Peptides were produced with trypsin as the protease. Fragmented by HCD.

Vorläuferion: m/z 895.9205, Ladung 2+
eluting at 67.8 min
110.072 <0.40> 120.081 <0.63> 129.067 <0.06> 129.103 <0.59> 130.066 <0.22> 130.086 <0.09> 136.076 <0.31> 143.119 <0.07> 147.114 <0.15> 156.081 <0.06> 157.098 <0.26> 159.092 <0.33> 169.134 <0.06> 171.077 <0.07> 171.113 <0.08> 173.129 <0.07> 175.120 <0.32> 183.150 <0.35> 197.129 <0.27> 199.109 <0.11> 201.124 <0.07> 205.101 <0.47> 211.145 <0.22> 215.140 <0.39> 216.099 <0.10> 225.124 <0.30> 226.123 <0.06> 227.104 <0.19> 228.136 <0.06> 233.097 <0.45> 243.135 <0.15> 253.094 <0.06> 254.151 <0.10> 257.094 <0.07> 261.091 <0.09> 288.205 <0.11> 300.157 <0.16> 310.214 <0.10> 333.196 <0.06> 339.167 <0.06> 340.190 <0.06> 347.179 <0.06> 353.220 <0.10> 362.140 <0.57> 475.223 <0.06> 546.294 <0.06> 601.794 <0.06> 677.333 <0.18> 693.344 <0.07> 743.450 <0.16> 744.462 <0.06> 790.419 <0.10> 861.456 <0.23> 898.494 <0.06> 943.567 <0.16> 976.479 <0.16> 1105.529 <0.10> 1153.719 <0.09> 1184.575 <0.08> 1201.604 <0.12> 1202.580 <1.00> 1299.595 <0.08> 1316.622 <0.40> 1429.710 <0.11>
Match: TMEINPEN[Deamidated]AIMEELR
Reliability: confident, 99%
Modified residues: deamidation on N8; Elemental formula: C74H123N19O28S2; Theoretical neutral mass: 1789.8226 Da; Intensity explained: 39%; Backbone bonds with an ion: 12 of 14; Neutral mass: 1789.826 Da; Residues the ladder does not order: T1-M2
Peaks accounted for:
110.072 <0.40>[unknown] 120.081 <0.63>[unknown] 129.067 <0.06>[unknown] 129.103 <0.59>[unknown] 130.066 <0.22>[unknown] 130.086 <0.09>[unknown] 136.076 <0.31>[unknown] 143.119 <0.07>[unknown] 147.114 <0.15>[unknown] 156.081 <0.06>[unknown] 157.098 <0.26>[unknown] 159.092 <0.33>[unknown] 169.134 <0.06>[unknown] 171.077 <0.07>[unknown] 171.113 <0.08>[unknown] 173.129 <0.07>[unknown] 175.120 <0.32>[y(1)] 183.150 <0.35>[unknown] 197.129 <0.27>[unknown] 199.109 <0.11>[unknown] 201.124 <0.07>[unknown] 205.101 <0.47>[a(2)] 211.145 <0.22>[unknown] 215.140 <0.39>[unknown] 216.099 <0.10>[unknown] 225.124 <0.30>[unknown] 226.123 <0.06>[unknown] 227.104 <0.19>[unknown] 228.136 <0.06>[unknown] 233.097 <0.45>[b(2)] 243.135 <0.15>[unknown] 253.094 <0.06>[unknown] 254.151 <0.10>[unknown] 257.094 <0.07>[unknown] 261.091 <0.09>[unknown] 288.205 <0.11>[y(2)] 300.157 <0.16>[N[Deamidated]AI internal] 310.214 <0.10>[unknown] 333.196 <0.06>[unknown] 339.167 <0.06>[unknown] 340.190 <0.06>[unknown] 347.179 <0.06>[unknown] 353.220 <0.10>[unknown] 362.140 <0.57>[b(3)] 475.223 <0.06>[b(4)] 546.294 <0.06>[y(4)] 601.794 <0.06>[y(10)^2+] 677.333 <0.18>[y(5)] 693.344 <0.07>[unknown] 743.450 <0.16>[unknown] 744.462 <0.06>[unknown] 790.419 <0.10>[y(6)] 861.456 <0.23>[y(7)] 898.494 <0.06>[unknown] 943.567 <0.16>[unknown] 976.479 <0.16>[y(8)] 1105.529 <0.10>[y(9)] 1153.719 <0.09>[unknown] 1184.575 <0.08>[y(10)-18] 1201.604 <0.12>[unknown] 1202.580 <1.00>[y(10)] 1299.595 <0.08>[y(11)-17] 1316.622 <0.40>[y(11)] 1429.710 <0.11>[y(12)]